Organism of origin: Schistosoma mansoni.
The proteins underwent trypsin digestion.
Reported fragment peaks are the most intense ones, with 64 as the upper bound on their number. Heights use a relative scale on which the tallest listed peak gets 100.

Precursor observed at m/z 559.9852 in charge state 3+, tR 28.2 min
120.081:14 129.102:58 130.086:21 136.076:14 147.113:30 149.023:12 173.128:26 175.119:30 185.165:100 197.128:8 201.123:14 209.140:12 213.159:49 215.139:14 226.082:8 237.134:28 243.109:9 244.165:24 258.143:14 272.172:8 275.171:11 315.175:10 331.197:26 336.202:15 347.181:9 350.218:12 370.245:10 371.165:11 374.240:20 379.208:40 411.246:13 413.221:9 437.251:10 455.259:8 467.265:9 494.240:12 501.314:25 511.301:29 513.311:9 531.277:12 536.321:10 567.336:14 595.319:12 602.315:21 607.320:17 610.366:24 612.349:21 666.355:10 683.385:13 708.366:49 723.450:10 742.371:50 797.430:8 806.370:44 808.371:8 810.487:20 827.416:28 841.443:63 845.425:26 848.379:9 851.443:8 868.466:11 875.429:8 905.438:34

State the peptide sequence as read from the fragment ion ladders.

The precursor, m/z 559.9852 with charge state 3+, has neutral mass 1676.934 Da.

y ions in order from the C-terminus, measured from water plus a proton (19.018):
y1 147.113: +128.095 = K
y2 275.171: +128.058 = Q
y3 374.240: +99.069 = V
y4 511.301: +137.061 = H
y5 610.366: +99.065 = V
y6 723.450: +113.084 = L/I
y7 810.487: +87.037 = S
What remains between the final y ion and the whole peptide (MH+)? 867.45 = unidentified residues

From a start of one proton (1.007), the b ions read from the N-terminal end:
b? 370.245: +369.238 = unidentified residues
b? 612.349: +242.104 = a gap consistent with N + Q
b? 683.385: +71.036 = A
b? 797.430: +114.045 = N
b? 868.466: +71.036 = A

Combined: [gap 369.238][gap 242.104]ANASLVHVQK. These steps give only the mass of each gap. L is written for L/I.

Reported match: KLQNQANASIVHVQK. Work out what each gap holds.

KLQ weighs 369.238, for the gap of 369.238.
NQ weighs 242.102, for the gap of 242.104.
The peptide's calculated mass is 1676.932 Da.

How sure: very strong
Annotation:
  147.113 y1
  275.171 y2
  374.240 y3
  511.301 y4
  610.366 y5
  723.450 y6
  810.487 y7
  370.245 b3
  612.349 b5
  683.385 b6
  797.430 b7
  868.466 b8
  129.102 y1-H2O
  130.086 y1-NH3
  258.143 y2-NH3
  467.265 b4-NH3
  595.319 b5-NH3
  666.355 b6-NH3
  851.443 b8-NH3
  336.202 internal VHV
  350.218 internal IVH
  371.165 internal QNQ
  437.251 internal SIVH
Looks chimeric with: VIVGM(+15.99)AAESPK, charge 2, m/z 559.30; its peaks: b2 213.159, y2 244.165, y3 331.197, y5 531.277, y6 602.315, y8 806.370, y9 905.438